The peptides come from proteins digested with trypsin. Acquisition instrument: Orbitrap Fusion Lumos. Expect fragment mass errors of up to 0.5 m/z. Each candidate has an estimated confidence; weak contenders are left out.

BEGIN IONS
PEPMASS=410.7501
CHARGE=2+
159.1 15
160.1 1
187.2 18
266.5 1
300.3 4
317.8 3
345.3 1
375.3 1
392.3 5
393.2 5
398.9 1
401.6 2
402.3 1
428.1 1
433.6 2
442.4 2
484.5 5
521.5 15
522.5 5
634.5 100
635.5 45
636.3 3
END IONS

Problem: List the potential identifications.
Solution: EGIKVFK (strong)

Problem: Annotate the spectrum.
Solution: 393.2 is y3, 521.5 is y4, 634.5 is y5, 317.8 is y5^2+, 187.2 is b2, 300.3 is b3, 159.1 is a2, 522.5 is y4 isotope, 635.5 is y5 isotope

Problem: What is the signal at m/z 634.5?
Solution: m/z 634.5: y5, the last 5 residues (IKVFK), charge 1+.

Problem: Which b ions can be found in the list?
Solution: b2 and b3.